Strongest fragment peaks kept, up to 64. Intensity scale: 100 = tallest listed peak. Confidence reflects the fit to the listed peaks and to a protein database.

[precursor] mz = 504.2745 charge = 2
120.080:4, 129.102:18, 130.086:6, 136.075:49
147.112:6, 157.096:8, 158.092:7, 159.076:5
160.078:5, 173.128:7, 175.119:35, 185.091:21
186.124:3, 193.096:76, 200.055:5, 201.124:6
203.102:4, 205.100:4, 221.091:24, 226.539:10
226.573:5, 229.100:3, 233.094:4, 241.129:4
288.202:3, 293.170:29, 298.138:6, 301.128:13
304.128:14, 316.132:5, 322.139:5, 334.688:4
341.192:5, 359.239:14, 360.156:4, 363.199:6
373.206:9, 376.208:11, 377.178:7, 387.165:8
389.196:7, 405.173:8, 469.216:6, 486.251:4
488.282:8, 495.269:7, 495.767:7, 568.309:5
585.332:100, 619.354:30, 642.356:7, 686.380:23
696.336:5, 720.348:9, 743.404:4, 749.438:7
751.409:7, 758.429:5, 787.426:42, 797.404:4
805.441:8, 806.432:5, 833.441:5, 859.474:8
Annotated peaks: imm(F) 120.080 | y1-17 158.092 | y1 175.119 | a2 205.100 | b2 233.094 | y2 288.202 | b3 389.196 | b4-17 469.216 | b4 486.251 | parent-18^2 495.269 | parent-17^2 495.767 | y5 619.354 | b6 720.348 | y6-17 758.429 | a7 805.441 | b7 833.441 | y7-17 859.474
Likeliest peptide: MTRPFSIR, 99%
Chemical formula: C44H74N14O11S
Calculated mass: 1006.5382 Da
Explained intensity: 20%
Cleavages seen: 5 of 7
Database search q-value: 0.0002
Organism: Fervidobacterium pennivorans
Observed mass: 1006.534 Da
Order not shown by the fragments: M1-T2, F5-S6

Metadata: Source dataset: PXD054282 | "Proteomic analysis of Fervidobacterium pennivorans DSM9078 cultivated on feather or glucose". Origin (species): Fervidobacterium pennivorans DSM 9078. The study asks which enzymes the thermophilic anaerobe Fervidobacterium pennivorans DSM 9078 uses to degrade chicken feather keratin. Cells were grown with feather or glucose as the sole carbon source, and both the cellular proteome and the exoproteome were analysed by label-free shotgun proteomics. Conditions of this sample: strain: DSM 9078; genome: CP003260. The proteins underwent trypsin digestion. The mass spectrometer used for acquisition was Orbitrap Exploris 480.